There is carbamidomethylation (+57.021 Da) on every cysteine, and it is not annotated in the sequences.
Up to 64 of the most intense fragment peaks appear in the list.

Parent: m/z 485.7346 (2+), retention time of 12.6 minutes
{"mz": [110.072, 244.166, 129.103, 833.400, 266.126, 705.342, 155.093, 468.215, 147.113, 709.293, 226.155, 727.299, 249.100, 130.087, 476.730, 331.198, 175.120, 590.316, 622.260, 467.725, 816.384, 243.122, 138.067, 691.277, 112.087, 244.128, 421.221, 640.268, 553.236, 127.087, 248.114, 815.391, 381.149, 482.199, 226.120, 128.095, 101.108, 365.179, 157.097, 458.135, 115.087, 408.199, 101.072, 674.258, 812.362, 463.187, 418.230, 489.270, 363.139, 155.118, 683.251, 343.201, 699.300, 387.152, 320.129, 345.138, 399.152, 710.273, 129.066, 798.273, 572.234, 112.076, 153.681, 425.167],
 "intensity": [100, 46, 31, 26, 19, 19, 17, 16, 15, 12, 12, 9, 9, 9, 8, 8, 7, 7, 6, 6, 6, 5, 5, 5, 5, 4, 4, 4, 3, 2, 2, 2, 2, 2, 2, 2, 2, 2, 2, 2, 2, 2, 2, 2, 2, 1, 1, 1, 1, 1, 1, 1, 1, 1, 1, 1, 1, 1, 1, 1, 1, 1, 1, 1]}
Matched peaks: y1 at 147.113, y2 at 244.166, y3 at 331.198, y4 at 418.230, y5 at 489.270, y6 at 590.316, y7 at 705.342, y8 at 833.400, b2 at 266.126, b3 at 381.149, b4 at 482.199, b5 at 553.236, b6 at 640.268, b7 at 727.299, y1-H2O at 129.103, y1-NH3 at 130.087, y2-H2O at 226.155, y8-H2O at 815.391, y8-NH3 at 816.384, y8-H2O++ at 408.199, b2-H2O at 248.114, b2-NH3 at 249.100, b3-H2O at 363.139, b6-H2O at 622.260, b7-H2O at 709.293, b7-NH3 at 710.273, parent-H2O++ at 476.730, imm. Q at 101.072, imm. K at 101.108, imm. H at 110.072
Assignment: HQDTASSPK
Conf.: very strong
Formula: C39H63N13O16
Error: +3.2 ppm
Cleavages seen: 8 of 8
Protein: Rho GTPase-activating protein 12 (ARHGAP12, Q8IWW6)
Residues: 454-462
Protein's organism: Homo sapiens

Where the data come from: The sample is from Homo sapiens. Recorded for this sample: material: cell line; strain: IGROV1. For digestion, trypsin was used. Fragmentation: HCD.